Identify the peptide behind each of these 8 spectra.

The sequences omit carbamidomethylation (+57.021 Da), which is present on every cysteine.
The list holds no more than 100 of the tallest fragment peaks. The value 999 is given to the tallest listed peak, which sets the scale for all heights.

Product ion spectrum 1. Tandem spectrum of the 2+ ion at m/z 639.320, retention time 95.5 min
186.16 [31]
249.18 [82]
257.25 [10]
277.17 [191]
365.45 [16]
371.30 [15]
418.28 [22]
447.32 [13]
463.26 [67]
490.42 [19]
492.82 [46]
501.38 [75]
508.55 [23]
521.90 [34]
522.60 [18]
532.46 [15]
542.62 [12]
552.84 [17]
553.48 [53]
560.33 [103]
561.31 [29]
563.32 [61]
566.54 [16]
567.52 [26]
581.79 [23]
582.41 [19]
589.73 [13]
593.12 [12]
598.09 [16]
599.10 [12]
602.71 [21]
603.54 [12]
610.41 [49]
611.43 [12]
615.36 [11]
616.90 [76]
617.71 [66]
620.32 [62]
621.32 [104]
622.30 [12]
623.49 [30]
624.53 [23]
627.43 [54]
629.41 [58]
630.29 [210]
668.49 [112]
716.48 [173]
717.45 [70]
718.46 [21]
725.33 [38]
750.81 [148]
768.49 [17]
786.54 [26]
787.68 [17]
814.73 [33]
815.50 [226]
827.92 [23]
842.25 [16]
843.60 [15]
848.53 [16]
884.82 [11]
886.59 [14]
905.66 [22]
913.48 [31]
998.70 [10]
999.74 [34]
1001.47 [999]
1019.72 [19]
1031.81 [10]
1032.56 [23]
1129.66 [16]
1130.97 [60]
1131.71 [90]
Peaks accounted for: y5 = 553.48 | y6 = 668.49 | y7 = 815.50 | y8 = 1001.47 | y8^2 = 501.38 | b2 = 277.17 | b3 = 463.26 | b4 = 610.41 | b5 = 725.33 | b7 = 913.48 | a2 = 249.18 | parent-H2O^2 = 630.29 | b4 13C = 611.43
Peptide: FEWFDGMLVK[+6.0201] (99%)
Formula: C56[13C]6H86N12O15S | Bond coverage: 5 of 9 | Precursor neutral mass: 1276.625 Da

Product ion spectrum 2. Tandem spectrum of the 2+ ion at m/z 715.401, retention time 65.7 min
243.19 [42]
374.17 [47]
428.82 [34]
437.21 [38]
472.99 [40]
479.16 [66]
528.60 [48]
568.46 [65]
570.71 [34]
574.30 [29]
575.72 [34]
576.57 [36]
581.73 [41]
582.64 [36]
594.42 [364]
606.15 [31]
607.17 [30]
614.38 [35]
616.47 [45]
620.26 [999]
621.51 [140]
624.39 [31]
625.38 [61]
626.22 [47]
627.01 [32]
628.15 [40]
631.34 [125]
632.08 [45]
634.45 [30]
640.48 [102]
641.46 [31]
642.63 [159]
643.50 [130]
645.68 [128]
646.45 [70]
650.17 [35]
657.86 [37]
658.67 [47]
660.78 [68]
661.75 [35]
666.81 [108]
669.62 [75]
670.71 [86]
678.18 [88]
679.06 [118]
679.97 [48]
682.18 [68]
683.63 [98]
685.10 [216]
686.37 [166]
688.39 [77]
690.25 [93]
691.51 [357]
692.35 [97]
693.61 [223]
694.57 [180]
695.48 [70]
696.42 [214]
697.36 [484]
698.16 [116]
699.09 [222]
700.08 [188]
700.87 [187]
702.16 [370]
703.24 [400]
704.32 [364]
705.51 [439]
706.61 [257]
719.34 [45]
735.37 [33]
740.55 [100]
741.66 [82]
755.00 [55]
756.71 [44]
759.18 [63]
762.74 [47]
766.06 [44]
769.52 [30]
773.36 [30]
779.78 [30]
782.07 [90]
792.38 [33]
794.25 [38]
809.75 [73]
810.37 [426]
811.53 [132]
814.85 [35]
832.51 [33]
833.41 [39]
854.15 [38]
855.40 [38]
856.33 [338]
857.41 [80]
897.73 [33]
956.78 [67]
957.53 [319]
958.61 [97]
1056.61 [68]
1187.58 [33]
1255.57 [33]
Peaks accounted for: y6 = 620.26 | y7 = 719.34 | y8 = 856.33 | y9 = 957.53 | y10 = 1056.61 | y11 = 1187.58 | y11^2 = 594.42 | b2 = 243.19 | b3 = 374.17 | b5 = 574.30 | b7 = 810.37 | b7-H2O = 792.38 | b7 13C = 811.53 | y8 13C = 857.41 | y9 13C = 958.61
Peptide: IEMVTHVPSALAR[+6.0201] (99%)
Formula: C56[13C]6H106N18O18S | Bond coverage: 6 of 12 | Precursor neutral mass: 1428.787 Da

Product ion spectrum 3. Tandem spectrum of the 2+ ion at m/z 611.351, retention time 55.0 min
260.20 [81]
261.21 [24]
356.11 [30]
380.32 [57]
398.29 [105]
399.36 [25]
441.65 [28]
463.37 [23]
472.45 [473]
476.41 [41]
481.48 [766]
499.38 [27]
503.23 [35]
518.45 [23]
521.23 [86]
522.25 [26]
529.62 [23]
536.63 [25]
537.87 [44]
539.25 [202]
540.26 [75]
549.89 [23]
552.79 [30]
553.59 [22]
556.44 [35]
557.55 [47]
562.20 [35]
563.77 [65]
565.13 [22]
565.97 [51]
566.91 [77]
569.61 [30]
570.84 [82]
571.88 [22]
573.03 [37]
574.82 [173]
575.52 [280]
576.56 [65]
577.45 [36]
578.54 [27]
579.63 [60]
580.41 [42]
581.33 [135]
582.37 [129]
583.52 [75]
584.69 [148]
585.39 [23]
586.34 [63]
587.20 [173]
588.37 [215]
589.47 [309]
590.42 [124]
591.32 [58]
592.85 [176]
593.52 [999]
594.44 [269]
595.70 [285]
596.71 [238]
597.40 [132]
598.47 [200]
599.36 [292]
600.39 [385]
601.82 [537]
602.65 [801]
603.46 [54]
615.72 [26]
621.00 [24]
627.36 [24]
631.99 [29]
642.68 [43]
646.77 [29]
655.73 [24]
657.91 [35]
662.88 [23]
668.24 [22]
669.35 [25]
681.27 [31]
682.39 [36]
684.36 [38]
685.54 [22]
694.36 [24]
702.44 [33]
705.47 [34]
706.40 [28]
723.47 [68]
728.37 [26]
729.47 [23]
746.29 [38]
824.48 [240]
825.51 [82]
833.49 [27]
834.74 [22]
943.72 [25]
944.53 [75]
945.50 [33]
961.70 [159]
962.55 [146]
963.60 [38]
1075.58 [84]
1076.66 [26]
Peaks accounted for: y5 = 595.70 | y7 = 824.48 | y8 = 961.70 | b3 = 398.29 | b4 = 499.38 | b5 = 627.36 | y8-H2O = 943.72 | y8-H2O^2 = 472.45 | b3-H2O = 380.32 | y8^2 or b4-H2O = 481.48 | parent-H2O^2 = 602.65 | b3 13C = 399.36 | y7 13C = 825.51
Peptide: FIHTQLSEIK[+6.0201] (98%)
Formula: C50[13C]6H90N14O16 | Bond coverage: 4 of 9 | Precursor neutral mass: 1220.687 Da

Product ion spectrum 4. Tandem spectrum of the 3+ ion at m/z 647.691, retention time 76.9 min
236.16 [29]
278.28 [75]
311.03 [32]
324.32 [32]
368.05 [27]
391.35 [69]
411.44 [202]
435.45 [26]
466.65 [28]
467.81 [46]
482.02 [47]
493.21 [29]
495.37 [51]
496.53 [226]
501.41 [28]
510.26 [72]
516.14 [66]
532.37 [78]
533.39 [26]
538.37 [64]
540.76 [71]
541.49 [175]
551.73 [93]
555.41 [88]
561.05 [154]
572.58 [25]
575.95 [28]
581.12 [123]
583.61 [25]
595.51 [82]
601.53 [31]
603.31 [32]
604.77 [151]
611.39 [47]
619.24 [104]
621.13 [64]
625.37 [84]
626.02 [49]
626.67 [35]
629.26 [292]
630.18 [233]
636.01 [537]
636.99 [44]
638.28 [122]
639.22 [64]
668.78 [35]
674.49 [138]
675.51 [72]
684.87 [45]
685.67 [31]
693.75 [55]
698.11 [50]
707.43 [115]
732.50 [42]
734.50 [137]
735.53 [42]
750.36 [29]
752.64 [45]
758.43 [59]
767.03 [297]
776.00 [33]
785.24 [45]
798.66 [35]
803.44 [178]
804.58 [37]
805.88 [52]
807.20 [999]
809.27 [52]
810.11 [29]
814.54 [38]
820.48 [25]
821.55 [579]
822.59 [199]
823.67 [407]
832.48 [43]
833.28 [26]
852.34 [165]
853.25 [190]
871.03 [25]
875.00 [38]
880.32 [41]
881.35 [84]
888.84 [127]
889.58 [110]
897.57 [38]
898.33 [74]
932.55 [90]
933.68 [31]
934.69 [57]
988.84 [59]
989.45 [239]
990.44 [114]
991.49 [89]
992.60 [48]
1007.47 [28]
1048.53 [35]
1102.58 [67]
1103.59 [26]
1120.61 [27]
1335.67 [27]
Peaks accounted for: y6 = 734.50 | y8 = 934.69 | y9^2 = 496.53 | y11^2 = 625.37 | y15^2 = 871.03 | y15^3 = 581.12 | b9 = 1007.47 | b6-H2O = 674.49 | b8-H2O = 932.55 | b11-H2O^2 = 595.51 | b13-H2O^2 = 707.43 | b7^2 or y7^2 = 411.44 | y10^2 or b10^2 = 561.05 | b11^2 or y16^3 = 604.77 | b7-H2O or y7-H2O = 803.44 | y7 or b7 = 821.55 | y6 13C = 735.53 | b8-H2O 13C = 933.68
Peptide: EAK[+6.0201]PFLEEGISSHLIMK[+6.0201] (99%)
Formula: C75[13C]12H141N21O26S | Bond coverage: 5 of 16 | Precursor neutral mass: 1940.051 Da

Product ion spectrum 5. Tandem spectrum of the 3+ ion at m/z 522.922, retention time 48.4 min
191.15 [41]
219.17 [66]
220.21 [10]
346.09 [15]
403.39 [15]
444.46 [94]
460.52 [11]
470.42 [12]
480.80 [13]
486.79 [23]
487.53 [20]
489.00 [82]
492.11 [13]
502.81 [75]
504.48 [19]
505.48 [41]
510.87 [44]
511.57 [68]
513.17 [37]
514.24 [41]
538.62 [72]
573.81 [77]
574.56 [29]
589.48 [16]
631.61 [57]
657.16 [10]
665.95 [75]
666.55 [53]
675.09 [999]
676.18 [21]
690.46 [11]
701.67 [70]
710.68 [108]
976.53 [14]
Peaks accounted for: y9 = 976.53 | y9^2 = 489.00 | y10^2 = 538.62 | y11^2 = 573.81 | y12^2 = 631.61 | y13^2 = 675.09 | y14^2 = 710.68 | b2 = 219.17 | y13-H2O^2 = 665.95 | y13-H2O^3 = 444.46 | a2 = 191.15
Peptide: FASDAVGNDTLEHGK[+6.0201] (99%)
Formula: C60[13C]6H101N19O25 | Bond coverage: 6 of 14 | Precursor neutral mass: 1565.744 Da

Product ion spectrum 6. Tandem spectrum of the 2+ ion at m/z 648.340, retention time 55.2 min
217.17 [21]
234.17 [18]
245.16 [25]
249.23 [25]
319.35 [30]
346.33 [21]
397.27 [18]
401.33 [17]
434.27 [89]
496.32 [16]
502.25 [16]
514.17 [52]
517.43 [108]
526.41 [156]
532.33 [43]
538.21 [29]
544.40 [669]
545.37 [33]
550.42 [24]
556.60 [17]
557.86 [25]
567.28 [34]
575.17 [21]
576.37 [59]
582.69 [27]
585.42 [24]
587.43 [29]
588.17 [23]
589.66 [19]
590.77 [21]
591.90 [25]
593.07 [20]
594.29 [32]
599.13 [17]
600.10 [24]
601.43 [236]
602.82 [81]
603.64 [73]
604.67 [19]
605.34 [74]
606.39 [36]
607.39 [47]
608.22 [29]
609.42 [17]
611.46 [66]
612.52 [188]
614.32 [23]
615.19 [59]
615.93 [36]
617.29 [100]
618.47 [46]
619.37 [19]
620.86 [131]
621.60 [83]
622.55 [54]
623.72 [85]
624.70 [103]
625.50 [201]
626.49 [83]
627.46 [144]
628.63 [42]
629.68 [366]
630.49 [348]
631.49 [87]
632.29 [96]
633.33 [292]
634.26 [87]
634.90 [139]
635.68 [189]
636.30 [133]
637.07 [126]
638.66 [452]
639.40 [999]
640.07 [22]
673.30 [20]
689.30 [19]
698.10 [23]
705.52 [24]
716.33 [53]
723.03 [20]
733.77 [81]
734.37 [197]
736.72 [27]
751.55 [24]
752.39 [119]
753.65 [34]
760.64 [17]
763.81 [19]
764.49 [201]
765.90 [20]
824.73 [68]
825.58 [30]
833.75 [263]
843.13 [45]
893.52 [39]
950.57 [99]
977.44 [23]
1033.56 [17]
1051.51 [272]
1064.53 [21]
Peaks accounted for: y5 = 550.42 | y7 = 764.49 | y8 = 893.52 | y9 = 950.57 | y10 = 1051.51 | y10^2 = 526.41 | b2 = 245.16 | b3 = 346.33 | y6-H2O = 633.33 | b5-H2O = 514.17 | b6-H2O = 627.46 | a2 = 217.17 | parent-H2O^2 = 639.40 | b6-H2O 13C = 628.63 | y6-H2O 13C = 634.26
Peptide: IMTGELTPQSGR[+6.0201] (99%)
Formula: C47[13C]6H92N16O19S | Bond coverage: 5 of 11 | Precursor neutral mass: 1294.665 Da

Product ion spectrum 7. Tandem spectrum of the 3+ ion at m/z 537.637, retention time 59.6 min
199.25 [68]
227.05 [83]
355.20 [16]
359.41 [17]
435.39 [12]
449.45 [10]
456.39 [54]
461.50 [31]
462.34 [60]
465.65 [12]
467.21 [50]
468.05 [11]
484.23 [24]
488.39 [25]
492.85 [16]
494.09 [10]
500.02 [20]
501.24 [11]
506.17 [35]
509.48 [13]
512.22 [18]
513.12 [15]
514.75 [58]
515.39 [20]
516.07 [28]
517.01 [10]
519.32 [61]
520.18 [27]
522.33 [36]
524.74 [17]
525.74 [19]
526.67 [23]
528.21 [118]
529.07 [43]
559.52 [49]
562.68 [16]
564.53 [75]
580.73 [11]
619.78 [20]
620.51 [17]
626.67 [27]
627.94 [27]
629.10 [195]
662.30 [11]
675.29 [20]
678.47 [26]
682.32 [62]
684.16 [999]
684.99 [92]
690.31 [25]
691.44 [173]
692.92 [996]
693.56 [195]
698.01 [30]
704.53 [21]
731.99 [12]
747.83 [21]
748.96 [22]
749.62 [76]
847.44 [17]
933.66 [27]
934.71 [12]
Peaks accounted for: y11^2 = 564.53 | y12^2 = 629.10 | y13^2 = 692.92 | b2 = 227.05 | b4 = 484.23 | b11^2 = 559.52 | y13-H2O^2 = 684.16 | a2 = 199.25
Peptide: IIQEGHPSALAEAIR[+6.0201] (98%)
Formula: C64[13C]6H117N21O22 | Bond coverage: 4 of 14 | Precursor neutral mass: 1609.889 Da

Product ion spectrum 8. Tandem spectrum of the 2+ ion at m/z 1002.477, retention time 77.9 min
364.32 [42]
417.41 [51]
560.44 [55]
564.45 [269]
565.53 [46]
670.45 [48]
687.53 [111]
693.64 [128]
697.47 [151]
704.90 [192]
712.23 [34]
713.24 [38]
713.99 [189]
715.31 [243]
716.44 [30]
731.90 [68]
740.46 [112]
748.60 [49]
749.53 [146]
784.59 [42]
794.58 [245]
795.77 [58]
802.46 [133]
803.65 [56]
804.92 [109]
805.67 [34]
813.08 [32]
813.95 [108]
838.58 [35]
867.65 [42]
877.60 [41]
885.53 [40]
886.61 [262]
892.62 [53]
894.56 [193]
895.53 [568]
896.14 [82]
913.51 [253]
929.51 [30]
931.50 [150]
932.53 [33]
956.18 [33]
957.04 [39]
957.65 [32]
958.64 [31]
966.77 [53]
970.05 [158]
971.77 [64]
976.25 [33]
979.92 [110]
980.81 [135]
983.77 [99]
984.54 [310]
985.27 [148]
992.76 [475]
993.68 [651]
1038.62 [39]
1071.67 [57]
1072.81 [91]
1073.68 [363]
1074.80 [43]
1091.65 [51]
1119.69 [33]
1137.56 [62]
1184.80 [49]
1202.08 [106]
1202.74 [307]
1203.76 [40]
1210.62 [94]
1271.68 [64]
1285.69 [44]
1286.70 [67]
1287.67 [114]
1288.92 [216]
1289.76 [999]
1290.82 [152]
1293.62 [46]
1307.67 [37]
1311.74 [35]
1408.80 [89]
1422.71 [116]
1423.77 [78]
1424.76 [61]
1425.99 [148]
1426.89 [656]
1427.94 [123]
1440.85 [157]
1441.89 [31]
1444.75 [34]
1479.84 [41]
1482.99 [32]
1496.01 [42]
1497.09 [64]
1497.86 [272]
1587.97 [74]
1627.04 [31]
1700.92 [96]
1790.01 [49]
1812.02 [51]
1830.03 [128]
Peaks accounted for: y8 = 1073.68 | y9 = 1202.74 | y10 = 1289.76 | y11 = 1426.89 | y11^2 = 713.99 | y12 = 1497.86 | y12^2 = 749.53 | y13^2 = 813.95 | y14 = 1790.01 | y14^2 = 895.53 | b7 = 802.46 | b8 = 931.50 | b9 = 1091.65 | y9-H2O = 1184.80 | y10-H2O = 1271.68 | y11-H2O = 1408.80 | y12-H2O = 1479.84 | y12-H2O^2 = 740.46 | y14-H2O^2 = 886.61 | b5-H2O = 560.44 | b6-H2O = 697.47 | b7-H2O = 784.59 | b11-H2O = 1287.67 | a6 = 687.53 | b8-H2O or y7 = 913.51 | parent-H2O^2 = 993.68 | b7 13C = 803.65 | b8 13C = 932.53 | y8 13C = 1074.80 | y9 13C = 1203.76 | y10 13C = 1290.82 | y11 13C = 1427.94
Peptide: TIYEAHSECLTEFIER[+6.0201] (99%)
Formula: C81[13C]6H132N22O30S | Bond coverage: 8 of 15 | Precursor neutral mass: 2002.939 Da

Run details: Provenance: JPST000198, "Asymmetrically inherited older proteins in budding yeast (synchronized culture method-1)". Source species: Saccharomyces cerevisiae. The study looks for older proteins that are asymmetrically kept by budding yeast mother cells during division. Cells were synchronized in G1 with alpha-factor mating pheromone, then grown through one cycle while newly made proteins were labelled with a stable isotope amino acid. Mother and daughter cells were then separated and analysed in three datasets, each split into fractions. The peptides result from digestion with trypsin. For these measurements the instrument was LTQ Orbitrap. Fragments were measured at unit resolution, so match them within 0.5 m/z.